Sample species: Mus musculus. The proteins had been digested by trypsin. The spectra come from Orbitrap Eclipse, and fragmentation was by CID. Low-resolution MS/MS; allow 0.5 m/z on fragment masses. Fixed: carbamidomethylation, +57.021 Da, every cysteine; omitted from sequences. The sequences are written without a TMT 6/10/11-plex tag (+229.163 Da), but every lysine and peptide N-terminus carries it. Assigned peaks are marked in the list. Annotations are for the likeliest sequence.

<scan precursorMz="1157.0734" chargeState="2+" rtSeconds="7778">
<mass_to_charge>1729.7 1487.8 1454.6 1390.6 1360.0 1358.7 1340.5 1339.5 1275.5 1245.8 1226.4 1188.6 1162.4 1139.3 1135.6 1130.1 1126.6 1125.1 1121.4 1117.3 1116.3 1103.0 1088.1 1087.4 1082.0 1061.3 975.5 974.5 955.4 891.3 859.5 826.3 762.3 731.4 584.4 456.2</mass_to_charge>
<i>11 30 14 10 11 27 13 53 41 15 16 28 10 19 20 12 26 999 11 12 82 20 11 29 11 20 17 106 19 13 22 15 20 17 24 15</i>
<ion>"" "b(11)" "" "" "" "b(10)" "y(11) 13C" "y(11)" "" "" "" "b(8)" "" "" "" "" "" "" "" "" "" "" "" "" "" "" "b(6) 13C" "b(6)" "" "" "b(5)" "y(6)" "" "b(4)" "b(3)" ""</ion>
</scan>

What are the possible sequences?
LLQFQDLTGIESM[Oxidation]EQCR
Confidence in the match: 0.99